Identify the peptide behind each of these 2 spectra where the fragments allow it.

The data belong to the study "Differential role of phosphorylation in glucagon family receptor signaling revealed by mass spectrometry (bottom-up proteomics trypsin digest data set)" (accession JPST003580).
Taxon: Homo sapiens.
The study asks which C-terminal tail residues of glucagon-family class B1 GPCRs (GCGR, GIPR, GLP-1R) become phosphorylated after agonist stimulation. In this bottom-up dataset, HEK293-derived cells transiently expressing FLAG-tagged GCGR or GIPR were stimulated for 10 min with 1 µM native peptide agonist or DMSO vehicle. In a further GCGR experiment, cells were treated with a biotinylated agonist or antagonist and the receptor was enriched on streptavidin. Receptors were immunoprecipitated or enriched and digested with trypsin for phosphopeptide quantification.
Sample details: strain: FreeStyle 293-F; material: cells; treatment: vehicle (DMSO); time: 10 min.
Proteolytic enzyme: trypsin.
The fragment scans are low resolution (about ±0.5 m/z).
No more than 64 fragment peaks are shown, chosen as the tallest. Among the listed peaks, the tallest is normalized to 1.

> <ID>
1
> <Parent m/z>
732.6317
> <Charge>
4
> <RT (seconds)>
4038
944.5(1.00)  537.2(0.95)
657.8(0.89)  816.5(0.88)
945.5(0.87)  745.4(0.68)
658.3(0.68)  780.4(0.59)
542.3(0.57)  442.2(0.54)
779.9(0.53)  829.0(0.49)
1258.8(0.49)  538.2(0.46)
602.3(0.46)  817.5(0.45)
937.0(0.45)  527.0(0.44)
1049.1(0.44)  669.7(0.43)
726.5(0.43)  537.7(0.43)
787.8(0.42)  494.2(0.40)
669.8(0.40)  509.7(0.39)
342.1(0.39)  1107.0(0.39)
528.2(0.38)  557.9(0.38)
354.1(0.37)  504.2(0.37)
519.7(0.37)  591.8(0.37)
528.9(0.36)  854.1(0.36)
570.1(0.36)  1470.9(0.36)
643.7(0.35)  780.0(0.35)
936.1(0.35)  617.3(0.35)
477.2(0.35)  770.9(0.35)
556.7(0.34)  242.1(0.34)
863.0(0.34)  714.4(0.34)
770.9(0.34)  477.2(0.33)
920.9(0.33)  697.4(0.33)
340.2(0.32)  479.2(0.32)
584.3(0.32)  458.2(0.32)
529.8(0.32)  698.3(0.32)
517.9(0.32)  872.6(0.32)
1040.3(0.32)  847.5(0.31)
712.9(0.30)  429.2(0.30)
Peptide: (+57.02)-RKLDGETTDLQDQIAELQAQIDELK
ID confidence: 0.70
Close rivals: something else [0.30]
Peak labels: {"342.1": "b2", "429.2": "b7^2+", "504.2": "y4", "537.2": "b9^2+", "557.9": "b14^3+", "617.3": "y5", "657.8": "b11^2+", "745.4": "y6", "816.5": "y7", "817.5": "y7 isotope", "936.1": "b16^2+", "944.5": "y8"}

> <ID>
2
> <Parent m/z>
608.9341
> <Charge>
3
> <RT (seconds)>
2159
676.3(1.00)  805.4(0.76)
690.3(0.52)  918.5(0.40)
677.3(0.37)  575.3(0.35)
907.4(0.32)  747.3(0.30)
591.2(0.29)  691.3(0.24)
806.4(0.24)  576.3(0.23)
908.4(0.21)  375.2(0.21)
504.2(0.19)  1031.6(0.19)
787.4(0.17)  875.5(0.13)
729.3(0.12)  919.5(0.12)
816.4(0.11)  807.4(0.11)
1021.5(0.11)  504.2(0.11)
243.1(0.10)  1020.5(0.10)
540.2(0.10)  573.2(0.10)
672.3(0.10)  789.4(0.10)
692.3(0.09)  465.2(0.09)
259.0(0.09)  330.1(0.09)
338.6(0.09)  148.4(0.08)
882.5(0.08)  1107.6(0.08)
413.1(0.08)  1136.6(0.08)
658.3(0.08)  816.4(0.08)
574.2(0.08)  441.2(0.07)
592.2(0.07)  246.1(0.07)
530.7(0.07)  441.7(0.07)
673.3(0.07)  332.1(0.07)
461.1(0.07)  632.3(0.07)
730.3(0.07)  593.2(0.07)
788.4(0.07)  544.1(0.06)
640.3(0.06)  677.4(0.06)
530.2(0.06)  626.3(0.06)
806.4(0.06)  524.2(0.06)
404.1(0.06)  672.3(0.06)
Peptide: M(+15.99)ANGGGGGGGSSGGGGGGGGSSLR at M+1
ID confidence: 0.55
Close rivals: M(+15.99)AN(+0.98)GGGGGGGSSGGGGGGGGSSLR [0.35]
The extra dalton could be deamidation or an isotope peak.
Protein: Calcium-activated potassium channel subunit alpha-1 (KCNMA1, Q12791)
Peak labels, assuming the first: {"375.2": "y3", "504.2": "b6", "530.2": "b15-H2O^2+", "544.1": "b7-NH3", "575.3": "y15^2+", "576.3": "y6", "632.3": "y17^2+", "672.3": "y8-H2O", "690.3": "y8", "691.3": "y8 isotope", "729.3": "y9-H2O", "747.3": "y9", "787.4": "y10-NH3", "788.4": "y10-NH3 isotope", "816.4": "b23-H2O^2+", "918.5": "y12", "919.5": "y12 isotope", "1020.5": "b14"}